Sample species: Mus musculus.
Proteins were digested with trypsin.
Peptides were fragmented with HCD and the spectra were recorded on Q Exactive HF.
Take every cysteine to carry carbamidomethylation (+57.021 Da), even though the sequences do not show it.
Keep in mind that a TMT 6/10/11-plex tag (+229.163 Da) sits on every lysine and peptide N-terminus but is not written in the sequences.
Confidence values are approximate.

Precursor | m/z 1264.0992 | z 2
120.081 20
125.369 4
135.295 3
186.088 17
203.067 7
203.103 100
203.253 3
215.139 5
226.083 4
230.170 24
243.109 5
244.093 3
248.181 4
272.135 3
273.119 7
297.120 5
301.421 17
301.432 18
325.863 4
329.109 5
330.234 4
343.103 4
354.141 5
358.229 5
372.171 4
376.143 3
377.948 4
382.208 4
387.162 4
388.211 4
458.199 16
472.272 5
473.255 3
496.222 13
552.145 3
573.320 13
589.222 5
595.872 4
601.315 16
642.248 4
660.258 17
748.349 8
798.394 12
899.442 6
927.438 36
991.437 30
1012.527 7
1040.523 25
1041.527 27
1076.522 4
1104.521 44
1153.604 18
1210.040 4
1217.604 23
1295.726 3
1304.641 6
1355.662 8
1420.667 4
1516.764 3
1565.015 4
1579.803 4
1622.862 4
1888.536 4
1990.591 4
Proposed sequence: QNEM(ox)NELISDSGQNAITSFPS, probable
Modifications: oxidation on M4
Formula: C102[13C]4H168N27[15N]O41S
Calculated mass: 2526.1747 Da
Mass error: +3.6 ppm
From protein: Gap junction beta-6 protein (Gjb6, P70689)
Protein positions: 241-261
Organism: Mus musculus
Fragment matches: imm F at 120.081, y2 at 203.103, cleaved tag at 230.170, int. SGQ at 273.119, a1 at 330.234, b1 at 358.229, int. SGQN at 387.162, b2 at 472.272, a3 at 573.320, b3 at 601.315, b4 at 748.349, b5-CH4SO at 798.394, b6-CH4SO at 927.438, b6 at 991.437, b7-CH4SO at 1040.523, b7-CH4SO iso1 at 1041.527, a7 at 1076.522, b7 at 1104.521, b8-CH4SO at 1153.604, b8 at 1217.604, b9 at 1304.641, b10-CH4SO at 1355.662